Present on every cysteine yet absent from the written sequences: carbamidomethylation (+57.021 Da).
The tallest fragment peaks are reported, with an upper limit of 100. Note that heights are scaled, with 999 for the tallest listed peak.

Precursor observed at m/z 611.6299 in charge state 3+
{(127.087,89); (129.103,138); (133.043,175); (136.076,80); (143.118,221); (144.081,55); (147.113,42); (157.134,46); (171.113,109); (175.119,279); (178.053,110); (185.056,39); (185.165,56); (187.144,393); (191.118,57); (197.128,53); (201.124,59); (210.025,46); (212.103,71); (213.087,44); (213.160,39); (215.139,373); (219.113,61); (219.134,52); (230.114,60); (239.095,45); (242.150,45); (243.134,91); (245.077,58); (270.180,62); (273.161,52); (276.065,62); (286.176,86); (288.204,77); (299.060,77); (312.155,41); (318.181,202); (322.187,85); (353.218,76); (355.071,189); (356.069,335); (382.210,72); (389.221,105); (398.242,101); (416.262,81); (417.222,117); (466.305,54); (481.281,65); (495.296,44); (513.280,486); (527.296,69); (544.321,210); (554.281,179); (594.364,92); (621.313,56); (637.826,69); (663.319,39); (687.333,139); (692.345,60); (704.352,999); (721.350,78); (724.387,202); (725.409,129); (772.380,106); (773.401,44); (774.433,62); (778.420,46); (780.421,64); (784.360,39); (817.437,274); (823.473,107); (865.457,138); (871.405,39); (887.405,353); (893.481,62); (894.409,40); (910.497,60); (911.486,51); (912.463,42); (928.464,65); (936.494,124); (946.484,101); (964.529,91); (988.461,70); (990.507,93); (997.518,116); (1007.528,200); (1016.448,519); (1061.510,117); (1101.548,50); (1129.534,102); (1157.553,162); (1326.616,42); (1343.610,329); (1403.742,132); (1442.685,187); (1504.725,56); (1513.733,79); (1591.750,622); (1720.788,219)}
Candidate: RQLDVCDEICQQIR, probability 99%
Modified residues: only the fixed ones
Monoisotopic mass: 1831.8669 Da
Matched intensity: 33%
Bond coverage: 9 of 13
Neutral mass: 1831.868 Da
Stretches of unproven order: R1-D4, V5-C6
Assignments:
175.119	y(1)
288.204	y(2)
416.262	y(3)
544.321	y(4)
704.352	y(5)
817.437	y(6)
946.484	y(7)
1061.510	y(8)
513.280	b(4)
772.380	b(6)
887.405	b(7)
1016.448	b(8)
1129.534	b(9)
527.296	y(4)-NH3
928.464	y(7)-H2O
191.118	b(3)-NH3^2+
988.461	a(8)
1101.548	a(9)
133.043	imm C(cam)

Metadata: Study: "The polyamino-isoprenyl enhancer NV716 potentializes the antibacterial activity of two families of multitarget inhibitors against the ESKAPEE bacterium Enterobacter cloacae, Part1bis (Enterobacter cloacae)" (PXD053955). The sample was prepared from Enterobacter cloacae. Sample details: strain: ATCC 23355; material: cell lysate; extract: streptavidin enrichment of click-labelled proteins. Enzyme: trypsin. Spectra were acquired on Q Exactive Plus. Multiply charged fragments may be listed at their singly charged m/z, since the data were charge-deconvoluted.